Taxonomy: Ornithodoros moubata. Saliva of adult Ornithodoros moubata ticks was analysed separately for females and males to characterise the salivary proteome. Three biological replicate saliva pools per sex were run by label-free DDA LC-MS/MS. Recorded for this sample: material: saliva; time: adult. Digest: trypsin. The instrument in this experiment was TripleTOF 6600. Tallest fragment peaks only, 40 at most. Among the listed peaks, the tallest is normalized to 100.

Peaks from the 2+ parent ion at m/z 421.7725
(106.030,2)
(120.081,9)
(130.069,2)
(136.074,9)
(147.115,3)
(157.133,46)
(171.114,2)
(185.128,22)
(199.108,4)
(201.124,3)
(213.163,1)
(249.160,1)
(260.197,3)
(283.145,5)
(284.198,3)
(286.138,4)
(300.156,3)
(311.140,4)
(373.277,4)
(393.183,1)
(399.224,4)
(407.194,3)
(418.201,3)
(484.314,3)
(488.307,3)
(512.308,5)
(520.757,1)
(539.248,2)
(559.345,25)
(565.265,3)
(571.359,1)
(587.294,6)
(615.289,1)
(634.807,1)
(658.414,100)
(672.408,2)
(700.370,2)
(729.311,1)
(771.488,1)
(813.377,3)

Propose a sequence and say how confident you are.
1) AIVADLLK, 0.99

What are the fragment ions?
{"147.115": "y1", "260.197": "y2", "373.277": "y3", "488.307": "y4", "559.345": "y5", "658.414": "y6", "771.488": "y7", "185.128": "b2", "284.198": "b3", "157.133": "a2", "171.114": "int VA", "286.138": "int VAD", "300.156": "int ADL", "399.224": "int IVAD"}